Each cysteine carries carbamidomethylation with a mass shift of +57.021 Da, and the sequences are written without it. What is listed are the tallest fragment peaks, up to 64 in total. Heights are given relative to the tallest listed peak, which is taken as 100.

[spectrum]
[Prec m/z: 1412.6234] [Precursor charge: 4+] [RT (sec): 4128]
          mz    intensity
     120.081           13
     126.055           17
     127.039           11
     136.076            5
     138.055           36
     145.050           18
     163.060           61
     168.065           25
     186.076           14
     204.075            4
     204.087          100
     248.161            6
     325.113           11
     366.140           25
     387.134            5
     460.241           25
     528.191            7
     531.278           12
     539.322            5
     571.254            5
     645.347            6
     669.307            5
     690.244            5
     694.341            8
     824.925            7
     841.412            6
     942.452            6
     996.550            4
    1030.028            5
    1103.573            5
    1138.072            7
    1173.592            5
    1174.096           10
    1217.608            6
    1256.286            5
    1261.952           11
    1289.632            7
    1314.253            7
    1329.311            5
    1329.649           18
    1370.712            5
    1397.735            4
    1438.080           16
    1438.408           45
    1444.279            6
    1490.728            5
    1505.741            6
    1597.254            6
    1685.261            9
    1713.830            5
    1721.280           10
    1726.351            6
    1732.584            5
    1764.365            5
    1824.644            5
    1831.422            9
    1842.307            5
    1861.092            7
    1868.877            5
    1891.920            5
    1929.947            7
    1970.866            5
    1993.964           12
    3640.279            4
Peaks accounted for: 248.161 is y2, 460.241 is y4, 531.278 is y5, 694.341 is y6, 841.412 is y7, 942.452 is y8, 996.550 is b9, 1138.072 is b21^2, 1173.592 is b22^2, 138.055 is HexNAc fragment, 168.065 is HexNAc-2H2O, 186.076 is HexNAc-H2O, 204.087 is HexNAc, 366.140 is HexHexNAc, 528.191 is Hex2HexNAc, 1329.311 is Y1^3, 1891.920 is Y0^2, 120.081 is imm(F), 136.076 is imm(Y), 1174.096 is b22^2+i, 1329.649 is Y1^3+i
Peptide candidates: {"ALYSTPIHIWDKETGSVASFAASFN(HexNAc2Hex9)FTFYAPDTK": "strong"}
Modifications: an N-glycan of composition HexNAc2Hex9 on N25
Share of listed intensity explained: 46%
Bond coverage: 9 of 33
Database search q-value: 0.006
Species: Glycine max
Neutral mass: 5646.464 Da

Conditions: Sample conditions: organism: Glycine max; material: soybean protein isolate; extract: alkaline extraction, acid precipitation, soluble at pH 7.2, ultrafiltration 3 kDa. Protease for the digest: trypsin. Tandem mass spectra were obtained on Orbitrap Exploris 480 by means of HCD fragmentation.